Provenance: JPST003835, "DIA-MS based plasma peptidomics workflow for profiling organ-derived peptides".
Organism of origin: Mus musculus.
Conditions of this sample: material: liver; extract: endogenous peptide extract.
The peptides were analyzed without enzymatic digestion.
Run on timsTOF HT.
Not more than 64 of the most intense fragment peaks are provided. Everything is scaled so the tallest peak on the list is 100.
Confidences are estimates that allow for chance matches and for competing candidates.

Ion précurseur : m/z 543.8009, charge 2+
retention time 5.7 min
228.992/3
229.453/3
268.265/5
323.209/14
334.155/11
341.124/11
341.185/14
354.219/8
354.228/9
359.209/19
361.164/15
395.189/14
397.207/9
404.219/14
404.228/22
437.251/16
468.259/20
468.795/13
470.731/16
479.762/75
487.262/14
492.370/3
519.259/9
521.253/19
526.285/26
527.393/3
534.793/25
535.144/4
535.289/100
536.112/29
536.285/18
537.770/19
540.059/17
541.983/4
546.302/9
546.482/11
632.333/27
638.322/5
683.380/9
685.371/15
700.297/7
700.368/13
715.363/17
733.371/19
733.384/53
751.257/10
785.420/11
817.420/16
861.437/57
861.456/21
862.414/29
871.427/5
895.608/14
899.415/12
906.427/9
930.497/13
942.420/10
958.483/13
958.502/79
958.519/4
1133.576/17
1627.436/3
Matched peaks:
m/z 535.289: prec-NH3++
m/z 958.502: y8
m/z 479.762: y8++
m/z 861.437: y7
m/z 733.384: y6
m/z 632.333: y5
m/z 534.793: prec-H2O++
m/z 404.228: y3
m/z 715.363: y6-H2O
m/z 437.251: b4-H2O
m/z 519.259: y4
m/z 683.380: b6
m/z 354.219: b3
Leading candidate: KPQTLDTQR
Est. probability: 0.99
Theoretical neutral mass: 1085.5829 Da
Mass error: +4.0 ppm
Explained intensity: 45%
Bond coverage: 6 of 8
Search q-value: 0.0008
Species: Mus musculus
Residues the ladder does not order: T7-R9